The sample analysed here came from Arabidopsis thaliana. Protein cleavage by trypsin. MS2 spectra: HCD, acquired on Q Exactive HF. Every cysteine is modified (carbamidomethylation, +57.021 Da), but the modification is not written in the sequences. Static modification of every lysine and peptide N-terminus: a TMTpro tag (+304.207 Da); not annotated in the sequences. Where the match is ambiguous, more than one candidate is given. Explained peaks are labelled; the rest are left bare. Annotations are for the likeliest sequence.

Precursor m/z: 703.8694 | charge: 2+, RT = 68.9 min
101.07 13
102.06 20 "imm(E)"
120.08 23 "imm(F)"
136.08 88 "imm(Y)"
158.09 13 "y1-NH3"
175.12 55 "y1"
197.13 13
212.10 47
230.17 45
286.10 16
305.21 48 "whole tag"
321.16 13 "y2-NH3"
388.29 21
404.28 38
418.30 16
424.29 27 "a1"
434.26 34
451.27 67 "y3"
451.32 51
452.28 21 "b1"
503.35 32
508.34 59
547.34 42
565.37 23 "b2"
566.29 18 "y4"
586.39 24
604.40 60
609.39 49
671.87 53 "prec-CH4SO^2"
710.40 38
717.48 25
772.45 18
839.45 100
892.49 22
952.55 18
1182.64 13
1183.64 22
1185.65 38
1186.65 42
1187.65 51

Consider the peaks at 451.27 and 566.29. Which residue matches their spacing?
The spacing of 115.02 matches aspartate (D), whose residue mass is 115.03.

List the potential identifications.
* FLM(ox)EDLYR: 0.99

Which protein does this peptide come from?
Pyrophosphate--fructose 6-phosphate 1-phosphotransferase subunit alpha 1 (PFP-ALPHA1, Q9SYP2), residues 531 to 538 (not unique: other genes encoding it, 1).

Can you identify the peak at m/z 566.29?
m/z 566.29 is labelled y4, which refers to the last 4 residues (DLYR), charge 1+.

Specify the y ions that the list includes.
y1, y3 and y4.

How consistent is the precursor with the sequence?
Theoretical m/z = 703.8691, thus error = +0.4 ppm.